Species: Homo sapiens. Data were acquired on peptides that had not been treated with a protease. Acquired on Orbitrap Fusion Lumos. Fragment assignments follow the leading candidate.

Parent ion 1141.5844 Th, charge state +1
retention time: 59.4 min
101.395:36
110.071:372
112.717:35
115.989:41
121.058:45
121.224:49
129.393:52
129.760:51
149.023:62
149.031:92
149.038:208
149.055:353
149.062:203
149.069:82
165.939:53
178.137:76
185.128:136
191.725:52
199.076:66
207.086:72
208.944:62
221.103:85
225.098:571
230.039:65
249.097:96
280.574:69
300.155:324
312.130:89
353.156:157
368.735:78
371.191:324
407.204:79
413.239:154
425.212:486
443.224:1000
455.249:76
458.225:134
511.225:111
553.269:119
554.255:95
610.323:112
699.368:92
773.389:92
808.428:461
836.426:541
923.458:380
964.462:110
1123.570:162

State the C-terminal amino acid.
L/I = leucine or isoleucine.

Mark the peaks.
443.22 y4, 185.13 b2, 413.24 b4, 699.37 b7, 836.43 b8, 923.46 b9, 425.21 y4-H2O, 553.27 y5-H2O, 554.26 y5-NH3, 808.43 a8, 1123.57 precursor-H2O, 300.16 internal ALD, 312.13 internal HSS, 353.16 internal SQH, 371.19 internal ALDA, 110.07 imm. H

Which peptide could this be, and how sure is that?
LALDASQHSSL
ID confidence: 0.98

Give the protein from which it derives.
Thioredoxin domain-containing protein 15 (TXNDC15, Q96J42), residues 243 to 253.